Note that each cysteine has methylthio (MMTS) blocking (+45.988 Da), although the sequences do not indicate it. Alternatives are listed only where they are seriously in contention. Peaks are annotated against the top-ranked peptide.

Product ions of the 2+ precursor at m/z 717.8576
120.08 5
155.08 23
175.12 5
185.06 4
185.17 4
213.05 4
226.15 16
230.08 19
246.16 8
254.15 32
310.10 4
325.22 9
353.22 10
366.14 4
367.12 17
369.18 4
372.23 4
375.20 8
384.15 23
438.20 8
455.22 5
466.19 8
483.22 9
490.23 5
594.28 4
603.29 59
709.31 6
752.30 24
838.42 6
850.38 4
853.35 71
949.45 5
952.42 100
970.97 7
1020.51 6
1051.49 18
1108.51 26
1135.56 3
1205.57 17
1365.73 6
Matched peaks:
- 949.45: y8
- 369.18: b4-H2O
- 372.23: y3
- 850.38: y7
- 1135.56: y10
Putative IDs:
* ADISVVICDTPQK (confidence 90%)
Modified residues: only the fixed ones
Elemental formula: C60H103N15O21S2
Calculated monoisotopic mass: 1433.6894 Da
Matched intensity: 3%
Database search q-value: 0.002
Precursor neutral mass: 1433.701 Da
Order not fixed by the main ion series: A1-I3, S4-V5, I7-T10, P11-K13

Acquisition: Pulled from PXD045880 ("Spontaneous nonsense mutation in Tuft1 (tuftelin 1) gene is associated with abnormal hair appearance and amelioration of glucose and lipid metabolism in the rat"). The material is from Rattus norvegicus. The study asks how a spontaneous nonsense mutation in the Tuft1 gene, found in the BXH6 recombinant inbred rat strain, affects glucose and lipid metabolism. Liver proteomes of four wild-type and four Tuft1 mutant BXH6 rats were compared by label-free DDA proteomics. The peptides result from digestion with trypsin. Spectra were recorded on Orbitrap Exploris 480 using HCD fragmentation.